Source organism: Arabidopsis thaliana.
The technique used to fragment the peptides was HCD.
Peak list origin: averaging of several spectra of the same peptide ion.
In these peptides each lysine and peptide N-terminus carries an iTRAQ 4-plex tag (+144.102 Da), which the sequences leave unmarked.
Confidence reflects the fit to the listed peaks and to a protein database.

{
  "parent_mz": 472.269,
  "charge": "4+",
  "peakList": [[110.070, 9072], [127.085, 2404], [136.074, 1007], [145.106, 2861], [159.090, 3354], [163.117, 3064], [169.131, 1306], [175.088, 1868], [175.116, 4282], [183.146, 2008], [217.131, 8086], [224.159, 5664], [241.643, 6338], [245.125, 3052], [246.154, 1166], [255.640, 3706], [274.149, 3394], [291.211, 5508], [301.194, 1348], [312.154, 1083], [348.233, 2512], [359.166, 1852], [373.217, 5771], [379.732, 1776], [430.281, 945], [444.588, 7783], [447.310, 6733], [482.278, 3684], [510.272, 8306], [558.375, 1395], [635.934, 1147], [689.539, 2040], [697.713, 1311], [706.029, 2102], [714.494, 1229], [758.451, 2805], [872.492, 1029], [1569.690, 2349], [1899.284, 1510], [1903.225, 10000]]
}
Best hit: EVHFLPFNPVDKR (99%)
Calculated mass: 1885.0454 Da
Share of listed intensity explained: 55%
Backbone bonds with an ion: 7 of 12
Peaks accounted for:
110.070 imm H
145.106 whole tag
175.116 y1+
217.131 PF-CO internal
224.159 y2++
245.125 PF internal
246.154 a1+
255.640 b3++
274.149 b1+
312.154 PVD internal
359.166 PFN internal
373.217 b2+
379.732 y5++
430.281 y2-NH3+
447.310 y2+
482.278 a3+
510.272 b3+
758.451 y5+
872.492 y6+